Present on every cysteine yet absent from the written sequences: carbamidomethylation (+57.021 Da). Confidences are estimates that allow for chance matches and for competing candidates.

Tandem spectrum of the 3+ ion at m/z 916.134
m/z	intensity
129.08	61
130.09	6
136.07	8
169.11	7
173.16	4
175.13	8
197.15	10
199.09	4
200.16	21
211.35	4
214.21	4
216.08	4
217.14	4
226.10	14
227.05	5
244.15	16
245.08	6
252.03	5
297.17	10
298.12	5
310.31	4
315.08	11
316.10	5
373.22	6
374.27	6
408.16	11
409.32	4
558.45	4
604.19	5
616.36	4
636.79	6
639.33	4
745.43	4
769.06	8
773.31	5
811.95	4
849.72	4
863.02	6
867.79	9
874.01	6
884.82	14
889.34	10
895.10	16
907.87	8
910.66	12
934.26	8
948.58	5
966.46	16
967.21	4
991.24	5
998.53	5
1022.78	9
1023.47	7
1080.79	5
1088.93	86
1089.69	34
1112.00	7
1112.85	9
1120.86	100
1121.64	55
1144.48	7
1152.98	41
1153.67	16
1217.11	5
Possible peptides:
1) ENAKPVIVATQM(ox)LESM(ox)IENSRPTR, 0.90
Chemical formula: C114H196N34O40S2
Theoretical neutral mass: 2745.3789 Da
Cleavages seen: 9 of 23
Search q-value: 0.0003
From protein: Pyruvate kinase (pyk, I7GAS3)
Organism: Mycolicibacterium smegmatis
Measured neutral mass: 2745.380 Da
Order taken from the database: E1-N2, P5-V6, I7-V8, A9-T10, Q11-N19, S20-R21, P22-T23
Fragment assignments:
1152.98 → y_20²⁺
244.15 → b_2
226.10 → b_2-H2O
315.08 → b_3
297.17 → b_3-H2O
175.13 → y_1
1023.47 → b_10
373.22 → y_3
948.58 → y_16²⁺
639.33 → b_6
216.08 → a_2
616.36 → y_5

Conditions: Sample source (organism): Mycolicibacterium smegmatis. Sample details: material: whole cells; medium: Middlebrook 7H9; time: mid-exponential phase (OD600 0.8); genotype: nagA deletion mutant. The digesting enzyme was trypsin. For these measurements the instrument was Orbitrap Fusion. MS2 resolution: low (0.5 m/z tolerance).